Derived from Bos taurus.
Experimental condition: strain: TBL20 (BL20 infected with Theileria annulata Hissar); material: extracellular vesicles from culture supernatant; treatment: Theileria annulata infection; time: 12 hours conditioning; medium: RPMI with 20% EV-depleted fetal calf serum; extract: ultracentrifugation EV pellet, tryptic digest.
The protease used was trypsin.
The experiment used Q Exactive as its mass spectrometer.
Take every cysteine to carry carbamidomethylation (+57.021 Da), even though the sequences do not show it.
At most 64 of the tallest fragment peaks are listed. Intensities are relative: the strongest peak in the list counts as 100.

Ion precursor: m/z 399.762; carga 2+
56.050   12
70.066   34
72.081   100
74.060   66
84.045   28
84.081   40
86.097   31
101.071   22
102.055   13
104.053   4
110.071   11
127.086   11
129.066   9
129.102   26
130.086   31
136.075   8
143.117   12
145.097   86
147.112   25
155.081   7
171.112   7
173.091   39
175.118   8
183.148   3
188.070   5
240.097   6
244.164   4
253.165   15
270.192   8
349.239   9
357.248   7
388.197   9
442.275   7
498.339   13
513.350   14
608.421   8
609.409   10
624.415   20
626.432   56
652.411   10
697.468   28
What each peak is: 147.112 is y(1) | 357.248 is y(3) | 513.350 is y(4) | 626.432 is y(5) | 697.468 is y(6) | 349.239 is y(6)(2+) | 173.091 is b(2) | 442.275 is b(4) | 652.411 is b(6) | 129.102 is y(1)-H2O | 130.086 is y(1)-NH3 | 609.409 is y(5)-NH3 | 155.081 is b(2)-H2O | 74.060 is a(1) | 145.097 is a(2) | 624.415 is a(6) | 270.192 is LR internal | 70.066 is immonium P | 84.081 is immonium K-NH3 | 86.097 is immonium L/I
Proposed peptide: TALRPLK, probability 99%
Mods: none
Chemical formula: C36H67N11O9
Backbone bonds with an ion: 5 of 6
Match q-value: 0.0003
From protein: CD276 antigen (CD276, F1N2H6)
Protein positions: 514-520
Measured neutral mass: 797.509 Da
Order not fixed by the main ion series: P5-L6